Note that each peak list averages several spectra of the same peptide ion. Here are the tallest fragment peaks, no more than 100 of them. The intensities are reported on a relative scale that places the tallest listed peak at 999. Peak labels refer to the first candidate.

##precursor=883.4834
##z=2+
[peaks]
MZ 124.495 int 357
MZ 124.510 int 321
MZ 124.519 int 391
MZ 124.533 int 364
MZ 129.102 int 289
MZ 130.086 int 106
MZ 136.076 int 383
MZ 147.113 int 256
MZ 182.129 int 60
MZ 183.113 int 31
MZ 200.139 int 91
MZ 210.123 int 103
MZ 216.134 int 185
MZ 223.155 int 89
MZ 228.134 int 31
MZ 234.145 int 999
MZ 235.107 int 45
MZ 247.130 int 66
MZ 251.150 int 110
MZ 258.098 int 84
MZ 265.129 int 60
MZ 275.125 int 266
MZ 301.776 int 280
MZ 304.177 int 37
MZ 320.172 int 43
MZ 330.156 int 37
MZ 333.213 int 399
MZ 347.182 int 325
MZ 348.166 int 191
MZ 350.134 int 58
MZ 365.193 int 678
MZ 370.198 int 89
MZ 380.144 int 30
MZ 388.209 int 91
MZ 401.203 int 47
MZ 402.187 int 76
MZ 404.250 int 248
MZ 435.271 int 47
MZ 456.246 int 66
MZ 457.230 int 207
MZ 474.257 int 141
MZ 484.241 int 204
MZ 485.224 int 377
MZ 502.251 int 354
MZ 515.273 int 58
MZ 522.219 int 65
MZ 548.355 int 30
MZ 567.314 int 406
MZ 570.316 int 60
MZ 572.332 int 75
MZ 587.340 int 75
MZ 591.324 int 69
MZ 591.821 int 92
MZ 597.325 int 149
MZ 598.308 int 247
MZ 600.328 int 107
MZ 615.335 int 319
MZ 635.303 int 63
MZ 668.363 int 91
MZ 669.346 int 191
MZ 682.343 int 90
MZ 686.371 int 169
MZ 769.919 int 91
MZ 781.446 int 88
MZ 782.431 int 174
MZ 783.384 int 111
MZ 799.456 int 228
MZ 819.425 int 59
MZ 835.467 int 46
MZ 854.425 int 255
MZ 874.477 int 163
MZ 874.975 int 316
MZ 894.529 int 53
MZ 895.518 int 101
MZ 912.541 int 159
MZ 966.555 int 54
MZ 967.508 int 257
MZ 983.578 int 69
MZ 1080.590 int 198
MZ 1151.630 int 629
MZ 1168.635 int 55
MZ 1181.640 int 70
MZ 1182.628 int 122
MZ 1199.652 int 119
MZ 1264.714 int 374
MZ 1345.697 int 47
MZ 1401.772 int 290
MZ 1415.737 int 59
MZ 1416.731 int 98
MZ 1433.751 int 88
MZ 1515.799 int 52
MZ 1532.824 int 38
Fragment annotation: 147.11 -> y1+, 234.15 -> y2+, 333.21 -> y3+, 404.25 -> y4+, 567.31 -> y5+, 682.34 -> y6+, 783.38 -> y7+, 854.43 -> y8+, 967.51 -> y9+, 1080.59 -> y10+, 1151.63 -> y11+, 1264.71 -> y12+, 1401.77 -> y13+, 769.92 -> y14++, 228.13 -> b2+, 365.19 -> b3+, 502.25 -> b4+, 615.34 -> b5+, 686.37 -> b6+, 799.46 -> b7+, 912.54 -> b8+, 983.58 -> b9+, 1199.65 -> b11+, 600.33 -> b11++, 1433.75 -> b13+, 1532.82 -> b14+, 129.10 -> y1-H2O+, 130.09 -> y1-NH3+, 216.13 -> y2-H2O+, 210.12 -> b2-H2O+, 347.18 -> b3-H2O+, 348.17 -> b3-NH3+, 485.22 -> b4-NH3+, 597.33 -> b5-H2O+, 598.31 -> b5-NH3+, 668.36 -> b6-H2O+, 669.35 -> b6-NH3+, 781.45 -> b7-H2O+, 782.43 -> b7-NH3+, 894.53 -> b8-H2O+, 895.52 -> b8-NH3+, 966.56 -> b9-NH3+, 1181.64 -> b11-H2O+, 1182.63 -> b11-NH3+, 591.32 -> b11-H2O++, 591.82 -> b11-NH3++, 1345.70 -> b12-NH3+, 1415.74 -> b13-H2O+, 1416.73 -> b13-NH3+, 1515.80 -> b14-NH3+, 200.14 -> a2+, 474.26 -> a4+, 587.34 -> a5+, 874.48 -> parent-H2O++, 874.98 -> parent-NH3++, 223.16 -> internal HI-CO, 235.11 -> internal YA, 247.13 -> internal HH-CO, 251.15 -> internal HI, 275.13 -> internal HH, 350.13 -> internal DYA, 380.14 -> internal TDY, 388.21 -> internal HHI, 401.20 -> internal IATD, 435.27 -> internal HIAI, 136.08 -> immonium Y
Rank 1: QVHHIAIIATDYAVSK (confidence 99%)
Calculated mass: 1764.9523 Da | From protein: Uncharacterized protein YaeR (yaeR, P52096) | Organism: Escherichia coli | Order taken from the database: Q1-V2

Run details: Source species: Escherichia coli. The technique used to fragment the peptides was HCD.